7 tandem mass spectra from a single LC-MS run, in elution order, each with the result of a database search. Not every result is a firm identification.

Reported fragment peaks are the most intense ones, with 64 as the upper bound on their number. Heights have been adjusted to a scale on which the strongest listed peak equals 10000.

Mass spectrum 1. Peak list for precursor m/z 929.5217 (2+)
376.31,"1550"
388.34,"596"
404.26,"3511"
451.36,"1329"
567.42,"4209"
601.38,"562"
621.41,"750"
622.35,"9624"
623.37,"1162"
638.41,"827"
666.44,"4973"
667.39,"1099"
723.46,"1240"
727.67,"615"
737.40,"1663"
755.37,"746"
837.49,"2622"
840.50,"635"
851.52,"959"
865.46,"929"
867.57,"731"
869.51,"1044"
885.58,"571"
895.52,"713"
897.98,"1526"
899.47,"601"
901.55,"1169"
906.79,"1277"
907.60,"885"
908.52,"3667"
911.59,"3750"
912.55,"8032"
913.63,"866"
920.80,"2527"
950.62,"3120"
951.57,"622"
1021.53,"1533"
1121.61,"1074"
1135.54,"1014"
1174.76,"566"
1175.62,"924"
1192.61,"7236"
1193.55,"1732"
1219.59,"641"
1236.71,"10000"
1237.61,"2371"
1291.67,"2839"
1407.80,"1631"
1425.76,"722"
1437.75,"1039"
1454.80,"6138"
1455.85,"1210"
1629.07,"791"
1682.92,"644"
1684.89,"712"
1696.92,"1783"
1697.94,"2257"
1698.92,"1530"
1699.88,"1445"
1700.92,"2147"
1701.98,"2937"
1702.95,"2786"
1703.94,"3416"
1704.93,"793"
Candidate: [TMTpro]-VYVGNLGNN[Deamidated]GNK[TMTpro] (prob. 0.99)
Theoretical neutral mass: 1857.0242 Da; Protein: Serine/arginine-rich splicing factor 3 (SRSF3, P84103); Residues the ladder does not order: G10-N11
Ion assignments:
376.31,"1550" = a1+
388.34,"596" = ?
404.26,"3511" = b1+
451.36,"1329" = y1+
567.42,"4209" = b2+
601.38,"562" = ?
621.41,"750" = ?
622.35,"9624" = y3+
623.37,"1162" = y3+ 13C
638.41,"827" = a3+
666.44,"4973" = b3+
667.39,"1099" = b3+ 13C
723.46,"1240" = b4+
727.67,"615" = ?
737.40,"1663" = y4+
755.37,"746" = ?
837.49,"2622" = b5+
840.50,"635" = ?
851.52,"959" = y5+
865.46,"929" = ?
867.57,"731" = ?
869.51,"1044" = ?
885.58,"571" = ?
895.52,"713" = ?
897.98,"1526" = ?
899.47,"601" = ?
901.55,"1169" = ?
906.79,"1277" = ?
907.60,"885" = ?
908.52,"3667" = y6+
911.59,"3750" = ?
912.55,"8032" = ?
913.63,"866" = ?
920.80,"2527" = parent-H2O++
950.62,"3120" = b6+
951.57,"622" = b6+ 13C
1021.53,"1533" = y7+
1121.61,"1074" = b8+
1135.54,"1014" = y8+
1174.76,"566" = y9-H2O+
1175.62,"924" = y9-NH3+
1192.61,"7236" = y9+
1193.55,"1732" = y9+ 13C
1219.59,"641" = b9-NH3+
1236.71,"10000" = b9+
1237.61,"2371" = b9+ 13C
1291.67,"2839" = y10+
1407.80,"1631" = b11+
1425.76,"722" = ?
1437.75,"1039" = y11-NH3+
1454.80,"6138" = y11+
1455.85,"1210" = y11+ 13C
1629.07,"791" = ?
1682.92,"644" = ?
1684.89,"712" = ?
1696.92,"1783" = ?
1697.94,"2257" = ?
1698.92,"1530" = ?
1699.88,"1445" = ?
1700.92,"2147" = ?
1701.98,"2937" = ?
1702.95,"2786" = ?
1703.94,"3416" = ?
1704.93,"793" = ?

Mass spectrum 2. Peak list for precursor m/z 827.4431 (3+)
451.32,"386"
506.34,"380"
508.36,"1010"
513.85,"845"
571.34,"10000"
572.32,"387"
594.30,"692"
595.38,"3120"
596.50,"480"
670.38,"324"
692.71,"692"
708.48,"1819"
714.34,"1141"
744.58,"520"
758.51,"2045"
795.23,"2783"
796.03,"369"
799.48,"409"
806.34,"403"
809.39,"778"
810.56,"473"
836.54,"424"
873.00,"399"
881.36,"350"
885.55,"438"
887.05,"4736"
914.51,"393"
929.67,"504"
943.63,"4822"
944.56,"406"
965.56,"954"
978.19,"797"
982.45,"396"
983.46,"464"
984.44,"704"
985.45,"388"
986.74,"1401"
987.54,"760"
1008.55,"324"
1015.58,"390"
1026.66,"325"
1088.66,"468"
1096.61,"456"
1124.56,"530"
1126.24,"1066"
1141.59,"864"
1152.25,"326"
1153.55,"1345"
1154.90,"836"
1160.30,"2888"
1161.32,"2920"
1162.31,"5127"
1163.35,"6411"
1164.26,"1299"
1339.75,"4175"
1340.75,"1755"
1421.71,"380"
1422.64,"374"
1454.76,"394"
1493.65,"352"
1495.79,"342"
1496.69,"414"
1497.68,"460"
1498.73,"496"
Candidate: [TMTpro]-C[Carbamidomethyl]EK[TMTpro]N[Deamidated]GWMEQISGK[TMTpro] (prob. 0.99)
Theoretical neutral mass: 2479.3021 Da; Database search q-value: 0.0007; Protein: Heterochromatin protein 1-binding protein 3 (HP1BP3, Q5SSJ5); Residues the ladder does not order: C1-E2, G5-W6
Ion assignments:
451.32,"386" = y1+
506.34,"380" = ?
508.36,"1010" = y2+
513.85,"845" = b3++
571.34,"10000" = b4++
572.32,"387" = ?
594.30,"692" = b2+
595.38,"3120" = y3+
596.50,"480" = y3+ 13C
670.38,"324" = y9++
692.71,"692" = ?
708.48,"1819" = y4+
714.34,"1141" = ?
744.58,"520" = ?
758.51,"2045" = b7++
795.23,"2783" = ?
796.03,"369" = ?
799.48,"409" = ?
806.34,"403" = ?
809.39,"778" = ?
810.56,"473" = ?
836.54,"424" = y5+
873.00,"399" = ?
881.36,"350" = ?
885.55,"438" = ?
887.05,"4736" = b9++
914.51,"393" = ?
929.67,"504" = ?
943.63,"4822" = b10++
944.56,"406" = ?
965.56,"954" = y6+
978.19,"797" = ?
982.45,"396" = ?
983.46,"464" = ?
984.44,"704" = ?
985.45,"388" = ?
986.74,"1401" = ?
987.54,"760" = ?
1008.55,"324" = ?
1015.58,"390" = b12++
1026.66,"325" = b3+
1088.66,"468" = ?
1096.61,"456" = y7+
1124.56,"530" = b4-NH3+
1126.24,"1066" = ?
1141.59,"864" = b4+
1152.25,"326" = ?
1153.55,"1345" = ?
1154.90,"836" = ?
1160.30,"2888" = ?
1161.32,"2920" = ?
1162.31,"5127" = ?
1163.35,"6411" = ?
1164.26,"1299" = ?
1339.75,"4175" = y9+
1340.75,"1755" = y9+ 13C
1421.71,"380" = ?
1422.64,"374" = ?
1454.76,"394" = y10+
1493.65,"352" = ?
1495.79,"342" = ?
1496.69,"414" = ?
1497.68,"460" = ?
1498.73,"496" = b7-NH3+

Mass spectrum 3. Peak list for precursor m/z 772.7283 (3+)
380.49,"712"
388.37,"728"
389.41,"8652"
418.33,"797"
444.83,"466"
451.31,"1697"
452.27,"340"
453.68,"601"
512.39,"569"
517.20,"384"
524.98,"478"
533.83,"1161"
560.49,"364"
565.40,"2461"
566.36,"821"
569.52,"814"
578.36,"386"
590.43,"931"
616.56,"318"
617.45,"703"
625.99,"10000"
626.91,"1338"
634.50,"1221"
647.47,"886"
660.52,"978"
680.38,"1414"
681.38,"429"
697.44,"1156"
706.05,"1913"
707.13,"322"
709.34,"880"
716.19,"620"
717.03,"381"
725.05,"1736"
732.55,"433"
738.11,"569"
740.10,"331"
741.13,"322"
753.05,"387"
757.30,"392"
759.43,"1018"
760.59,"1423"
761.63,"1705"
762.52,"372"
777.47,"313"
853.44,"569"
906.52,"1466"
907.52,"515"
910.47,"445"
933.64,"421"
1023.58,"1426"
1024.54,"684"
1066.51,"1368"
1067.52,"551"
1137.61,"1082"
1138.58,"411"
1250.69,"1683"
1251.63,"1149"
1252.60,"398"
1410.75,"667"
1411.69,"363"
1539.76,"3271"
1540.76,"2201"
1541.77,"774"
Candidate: [TMTpro]-LC[Carbamidomethyl]MGSGLNLC[Carbamidomethyl]EPNN[Deamidated]K[TMTpro] (prob. 0.65); [TMTpro]-LC[Carbamidomethyl]MGSGLNLC[Carbamidomethyl]EPN[Deamidated]NK[TMTpro] (prob. 0.35)
The doubt is over which residue is modified.
Protein: Serotransferrin (TF, P02787)
Ion assignments for the leading candidate:
380.49,"712" = ?
388.37,"728" = ?
389.41,"8652" = y4++
418.33,"797" = b1+
444.83,"466" = ?
451.31,"1697" = y1+
452.27,"340" = y1+ 13C
453.68,"601" = y5++
512.39,"569" = b7++
517.20,"384" = ?
524.98,"478" = ?
533.83,"1161" = y6++
560.49,"364" = ?
565.40,"2461" = ?
566.36,"821" = y2+
569.52,"814" = b8++
578.36,"386" = b2+
590.43,"931" = y7++
616.56,"318" = ?
617.45,"703" = ?
625.99,"10000" = b9++
626.91,"1338" = ?
634.50,"1221" = ?
647.47,"886" = y8++
660.52,"978" = ?
680.38,"1414" = y3+
681.38,"429" = ?
697.44,"1156" = ?
706.05,"1913" = b10++
707.13,"322" = ?
709.34,"880" = b3+
716.19,"620" = ?
717.03,"381" = ?
725.05,"1736" = ?
732.55,"433" = y10++
738.11,"569" = ?
740.10,"331" = ?
741.13,"322" = ?
753.05,"387" = ?
757.30,"392" = ?
759.43,"1018" = y4-H2O+
760.59,"1423" = ?
761.63,"1705" = b11-H2O++
762.52,"372" = ?
777.47,"313" = y4+
853.44,"569" = b5+
906.52,"1466" = y5+
907.52,"515" = y5+ 13C
910.47,"445" = b6+
933.64,"421" = b14++
1023.58,"1426" = b7+
1024.54,"684" = b7+ 13C
1066.51,"1368" = y6+
1067.52,"551" = y6+ 13C
1137.61,"1082" = b8+
1138.58,"411" = b8+ 13C
1250.69,"1683" = b9+
1251.63,"1149" = b9+ 13C
1252.60,"398" = ?
1410.75,"667" = b10+
1411.69,"363" = b10+ 13C
1539.76,"3271" = b11+
1540.76,"2201" = b11+ 13C
1541.77,"774" = ?

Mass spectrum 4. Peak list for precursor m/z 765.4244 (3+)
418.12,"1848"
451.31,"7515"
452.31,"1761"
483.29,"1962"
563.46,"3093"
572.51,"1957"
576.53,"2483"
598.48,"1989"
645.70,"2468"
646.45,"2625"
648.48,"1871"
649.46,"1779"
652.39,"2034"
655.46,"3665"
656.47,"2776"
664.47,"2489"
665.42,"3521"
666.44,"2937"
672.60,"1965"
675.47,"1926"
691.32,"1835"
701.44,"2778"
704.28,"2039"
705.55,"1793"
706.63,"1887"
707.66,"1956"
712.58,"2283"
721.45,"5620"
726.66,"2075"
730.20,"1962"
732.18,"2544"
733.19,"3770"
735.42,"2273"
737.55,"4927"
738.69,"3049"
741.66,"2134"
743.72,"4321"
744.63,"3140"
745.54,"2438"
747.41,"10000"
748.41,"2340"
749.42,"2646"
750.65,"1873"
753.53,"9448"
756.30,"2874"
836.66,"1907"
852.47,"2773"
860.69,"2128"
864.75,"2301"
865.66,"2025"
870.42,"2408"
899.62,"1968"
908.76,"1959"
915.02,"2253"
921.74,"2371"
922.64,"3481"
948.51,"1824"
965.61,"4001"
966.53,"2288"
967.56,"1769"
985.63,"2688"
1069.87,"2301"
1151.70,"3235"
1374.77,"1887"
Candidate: [TMTpro]-VYATILN[Deamidated]AGTNTDGFK[TMTpro] (prob. 0.95)
Theoretical neutral mass: 2293.2451 Da; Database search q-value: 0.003; Protein: Fatty acid synthase (FASN, P49327); Residues the ladder does not order: V1-Y2, A3-I5, N7-A8, G9-T10, T12-D13
Ion assignments:
418.12,"1848" = ?
451.31,"7515" = y1+
452.31,"1761" = y1+ 13C
483.29,"1962" = ?
563.46,"3093" = ?
572.51,"1957" = y8++
576.53,"2483" = b8++
598.48,"1989" = y2+
645.70,"2468" = ?
646.45,"2625" = b10-H2O++
648.48,"1871" = ?
649.46,"1779" = ?
652.39,"2034" = ?
655.46,"3665" = y3+
656.47,"2776" = ?
664.47,"2489" = ?
665.42,"3521" = y10++
666.44,"2937" = ?
672.60,"1965" = ?
675.47,"1926" = ?
691.32,"1835" = ?
701.44,"2778" = ?
704.28,"2039" = ?
705.55,"1793" = ?
706.63,"1887" = ?
707.66,"1956" = ?
712.58,"2283" = b11++
721.45,"5620" = b4-H2O+
726.66,"2075" = ?
730.20,"1962" = ?
732.18,"2544" = ?
733.19,"3770" = ?
735.42,"2273" = ?
737.55,"4927" = ?
738.69,"3049" = ?
741.66,"2134" = ?
743.72,"4321" = ?
744.63,"3140" = ?
745.54,"2438" = ?
747.41,"10000" = ?
748.41,"2340" = ?
749.42,"2646" = ?
750.65,"1873" = ?
753.53,"9448" = ?
756.30,"2874" = ?
836.66,"1907" = ?
852.47,"2773" = b5+
860.69,"2128" = ?
864.75,"2301" = y14++
865.66,"2025" = ?
870.42,"2408" = ?
899.62,"1968" = ?
908.76,"1959" = ?
915.02,"2253" = ?
921.74,"2371" = ?
922.64,"3481" = b15++
948.51,"1824" = ?
965.61,"4001" = b6+
966.53,"2288" = b6+ 13C
967.56,"1769" = ?
985.63,"2688" = y6+
1069.87,"2301" = ?
1151.70,"3235" = b8+
1374.77,"1887" = ?

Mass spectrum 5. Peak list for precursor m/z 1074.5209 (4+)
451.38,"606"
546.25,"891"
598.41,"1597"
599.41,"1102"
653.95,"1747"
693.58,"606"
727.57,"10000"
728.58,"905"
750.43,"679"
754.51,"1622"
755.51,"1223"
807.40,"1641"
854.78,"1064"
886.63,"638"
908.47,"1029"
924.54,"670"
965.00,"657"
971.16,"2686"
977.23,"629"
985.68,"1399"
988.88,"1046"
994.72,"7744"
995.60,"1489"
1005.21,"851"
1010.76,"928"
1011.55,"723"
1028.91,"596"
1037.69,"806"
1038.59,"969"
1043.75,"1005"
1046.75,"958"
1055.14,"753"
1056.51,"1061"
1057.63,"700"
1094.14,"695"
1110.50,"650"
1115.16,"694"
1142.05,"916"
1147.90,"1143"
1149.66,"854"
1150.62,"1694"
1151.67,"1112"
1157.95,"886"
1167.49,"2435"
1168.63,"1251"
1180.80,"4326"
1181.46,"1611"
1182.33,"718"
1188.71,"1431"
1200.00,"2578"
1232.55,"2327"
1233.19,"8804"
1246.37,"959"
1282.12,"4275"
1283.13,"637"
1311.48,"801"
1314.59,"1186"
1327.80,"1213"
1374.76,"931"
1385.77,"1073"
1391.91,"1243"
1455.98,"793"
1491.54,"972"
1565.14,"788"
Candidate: [TMTpro]-K[TMTpro]PGAGDTAFPGTGGFSATFDYQQAFGN[Deamidated]STGGFDGQAR (prob. 0.98)
Theoretical neutral mass: 4294.0489 Da; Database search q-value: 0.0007; Protein: RNA-binding protein 14 (RBM14, Q96PK6); Residues the ladder does not order: K1-A8, P10-F15, S16-T18, N27-S28, G31-F32, D33-R37
Ion assignments:
451.38,"606" = ?
546.25,"891" = y5+
598.41,"1597" = ?
599.41,"1102" = ?
653.95,"1747" = b8++
693.58,"606" = ?
727.57,"10000" = b9++
728.58,"905" = ?
750.43,"679" = y7+
754.51,"1622" = ?
755.51,"1223" = ?
807.40,"1641" = y8+
854.78,"1064" = ?
886.63,"638" = ?
908.47,"1029" = y9+
924.54,"670" = ?
965.00,"657" = ?
971.16,"2686" = ?
977.23,"629" = ?
985.68,"1399" = b15++
988.88,"1046" = ?
994.72,"7744" = ?
995.60,"1489" = ?
1005.21,"851" = ?
1010.76,"928" = ?
1011.55,"723" = ?
1028.91,"596" = ?
1037.69,"806" = ?
1038.59,"969" = ?
1043.75,"1005" = ?
1046.75,"958" = ?
1055.14,"753" = ?
1056.51,"1061" = ?
1057.63,"700" = ?
1094.14,"695" = ?
1110.50,"650" = y11+
1115.16,"694" = b18++
1142.05,"916" = ?
1147.90,"1143" = ?
1149.66,"854" = ?
1150.62,"1694" = ?
1151.67,"1112" = ?
1157.95,"886" = ?
1167.49,"2435" = y12+
1168.63,"1251" = y12+ 13C
1180.80,"4326" = ?
1181.46,"1611" = ?
1182.33,"718" = ?
1188.71,"1431" = b19++
1200.00,"2578" = ?
1232.55,"2327" = ?
1233.19,"8804" = ?
1246.37,"959" = b20++
1282.12,"4275" = ?
1283.13,"637" = ?
1311.48,"801" = ?
1314.59,"1186" = y13+
1327.80,"1213" = b21++
1374.76,"931" = ?
1385.77,"1073" = y14+
1391.91,"1243" = b22++
1455.98,"793" = b23++
1491.54,"972" = b24++
1565.14,"788" = b25++

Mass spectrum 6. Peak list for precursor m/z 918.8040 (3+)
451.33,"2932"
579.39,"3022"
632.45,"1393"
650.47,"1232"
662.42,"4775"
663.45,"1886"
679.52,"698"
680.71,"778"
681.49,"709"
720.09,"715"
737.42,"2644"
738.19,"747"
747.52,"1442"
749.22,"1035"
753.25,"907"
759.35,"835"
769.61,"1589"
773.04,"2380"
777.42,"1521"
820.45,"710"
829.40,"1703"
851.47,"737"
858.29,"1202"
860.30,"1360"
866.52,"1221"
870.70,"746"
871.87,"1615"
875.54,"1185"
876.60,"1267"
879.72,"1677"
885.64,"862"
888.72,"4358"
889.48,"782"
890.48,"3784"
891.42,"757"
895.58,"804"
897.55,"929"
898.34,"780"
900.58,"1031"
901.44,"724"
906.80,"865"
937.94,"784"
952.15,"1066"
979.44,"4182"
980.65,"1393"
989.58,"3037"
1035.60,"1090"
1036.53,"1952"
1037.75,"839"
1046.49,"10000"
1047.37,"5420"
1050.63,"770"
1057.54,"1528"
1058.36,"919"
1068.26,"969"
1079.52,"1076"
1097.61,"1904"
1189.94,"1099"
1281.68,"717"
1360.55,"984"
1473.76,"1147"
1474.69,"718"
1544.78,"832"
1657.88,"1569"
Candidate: [TMTpro]-SFC[Trioxidation]SMAGPNLIAIGSSESAQK[TMTpro] (prob. 0.85)
Theoretical neutral mass: 2753.3861 Da; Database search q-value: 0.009; Protein: N(G),N(G)-dimethylarginine dimethylaminohydrolase 1 (DDAH1, O94760); Residues the ladder does not order: S1-S4, M5-A6, P8-L10, E17-S18
Ion assignments:
451.33,"2932" = y1+
579.39,"3022" = y2+
632.45,"1393" = y3-H2O+ or y10-H2O++
650.47,"1232" = y3+
662.42,"4775" = a3+
663.45,"1886" = ?
679.52,"698" = ?
680.71,"778" = b10++
681.49,"709" = ?
720.09,"715" = ?
737.42,"2644" = y4+ or b11++
738.19,"747" = ?
747.52,"1442" = ?
749.22,"1035" = ?
753.25,"907" = ?
759.35,"835" = b4-H2O+
769.61,"1589" = ?
773.04,"2380" = b12++
777.42,"1521" = b4+
820.45,"710" = b13-H2O++
829.40,"1703" = b13++
851.47,"737" = ?
858.29,"1202" = b14++
860.30,"1360" = y14++
866.52,"1221" = y5+
870.70,"746" = ?
871.87,"1615" = ?
875.54,"1185" = ?
876.60,"1267" = ?
879.72,"1677" = y15-H2O++
885.64,"862" = ?
888.72,"4358" = y15++
889.48,"782" = ?
890.48,"3784" = b5-H2O+
891.42,"757" = b5-H2O+ 13C
895.58,"804" = ?
897.55,"929" = ?
898.34,"780" = ?
900.58,"1031" = ?
901.44,"724" = ?
906.80,"865" = ?
937.94,"784" = ?
952.15,"1066" = ?
979.44,"4182" = b6+
980.65,"1393" = ?
989.58,"3037" = y17++
1035.60,"1090" = ?
1036.53,"1952" = b7+
1037.75,"839" = ?
1046.49,"10000" = ?
1047.37,"5420" = ?
1050.63,"770" = ?
1057.54,"1528" = ?
1058.36,"919" = ?
1068.26,"969" = ?
1079.52,"1076" = b19-H2O++ or y8-H2O+
1097.61,"1904" = y8+
1189.94,"1099" = ?
1281.68,"717" = y10+
1360.55,"984" = b10+
1473.76,"1147" = b11+
1474.69,"718" = b11+ 13C
1544.78,"832" = b12+
1657.88,"1569" = b13+

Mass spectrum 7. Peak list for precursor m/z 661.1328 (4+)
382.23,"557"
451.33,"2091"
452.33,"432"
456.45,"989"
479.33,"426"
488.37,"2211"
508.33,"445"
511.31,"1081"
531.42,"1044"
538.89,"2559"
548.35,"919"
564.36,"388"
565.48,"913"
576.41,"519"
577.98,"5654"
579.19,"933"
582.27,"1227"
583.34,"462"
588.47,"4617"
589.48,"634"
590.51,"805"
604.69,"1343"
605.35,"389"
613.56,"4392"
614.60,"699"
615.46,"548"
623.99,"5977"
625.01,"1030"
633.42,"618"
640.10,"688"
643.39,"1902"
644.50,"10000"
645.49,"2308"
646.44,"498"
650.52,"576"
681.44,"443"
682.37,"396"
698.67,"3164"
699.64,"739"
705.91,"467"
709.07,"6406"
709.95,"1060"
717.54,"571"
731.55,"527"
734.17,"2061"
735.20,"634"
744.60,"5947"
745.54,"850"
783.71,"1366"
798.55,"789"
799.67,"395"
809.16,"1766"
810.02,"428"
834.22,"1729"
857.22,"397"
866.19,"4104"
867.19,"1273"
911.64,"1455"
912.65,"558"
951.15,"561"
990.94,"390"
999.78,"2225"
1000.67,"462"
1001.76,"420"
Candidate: [TMTpro]-ILIPGINEAVAAVTEEEHK[TMTpro] (prob. 0.99)
Theoretical neutral mass: 2640.4984 Da; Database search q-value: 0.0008; Protein: Cytosolic non-specific dipeptidase (CNDP2, Q96KP4); Residues the ladder does not order: I1-L2, V10-A11
Ion assignments:
382.23,"557" = ?
451.33,"2091" = y1+
452.33,"432" = y1+ 13C
456.45,"989" = ?
479.33,"426" = ?
488.37,"2211" = y5++
508.33,"445" = ?
511.31,"1081" = ?
531.42,"1044" = b2+
538.89,"2559" = y6++
548.35,"919" = ?
564.36,"388" = ?
565.48,"913" = ?
576.41,"519" = ?
577.98,"5654" = y13+++ or b8++
579.19,"933" = ?
582.27,"1227" = ?
583.34,"462" = ?
588.47,"4617" = y2+
589.48,"634" = y2+ 13C
590.51,"805" = ?
604.69,"1343" = b9-H2O++
605.35,"389" = ?
613.56,"4392" = b9++
614.60,"699" = ?
615.46,"548" = ?
623.99,"5977" = y8++
625.01,"1030" = ?
633.42,"618" = ?
640.10,"688" = ?
643.39,"1902" = ?
644.50,"10000" = b3+
645.49,"2308" = b3+ 13C
646.44,"498" = ?
650.52,"576" = ?
681.44,"443" = ?
682.37,"396" = ?
698.67,"3164" = b11++
699.64,"739" = ?
705.91,"467" = ?
709.07,"6406" = y10++
709.95,"1060" = ?
717.54,"571" = y3+
731.55,"527" = ?
734.17,"2061" = b12++
735.20,"634" = ?
744.60,"5947" = y11++
745.54,"850" = ?
783.71,"1366" = b13++
798.55,"789" = b5+
799.67,"395" = b5+ 13C
809.16,"1766" = y12++
810.02,"428" = ?
834.22,"1729" = b14++
857.22,"397" = ?
866.19,"4104" = y13++
867.19,"1273" = ?
911.64,"1455" = b6+
912.65,"558" = b6+ 13C
951.15,"561" = y15++
990.94,"390" = ?
999.78,"2225" = y16++
1000.67,"462" = ?
1001.76,"420" = ?

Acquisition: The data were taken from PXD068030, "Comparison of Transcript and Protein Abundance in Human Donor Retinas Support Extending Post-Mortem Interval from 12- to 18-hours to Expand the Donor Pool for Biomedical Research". The analysed material came from Homo sapiens. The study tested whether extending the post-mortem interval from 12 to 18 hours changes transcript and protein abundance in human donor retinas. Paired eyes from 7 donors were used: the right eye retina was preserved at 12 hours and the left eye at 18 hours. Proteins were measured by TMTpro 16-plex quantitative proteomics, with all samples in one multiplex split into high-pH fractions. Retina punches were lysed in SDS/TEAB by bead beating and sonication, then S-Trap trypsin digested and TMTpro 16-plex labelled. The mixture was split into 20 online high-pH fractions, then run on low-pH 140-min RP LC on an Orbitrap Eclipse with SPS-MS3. The sample: material: retina (macular punch inferior to fovea); mixed in multiplex: post-mortem interval 12 h and 18 h, 7 donors; fraction: high pH fraction 30% acetonitrile. The proteins underwent trypsin digestion. MS/MS on Orbitrap Eclipse, fragmentation by CID. Fragment m/z values are accurate only to about 0.5.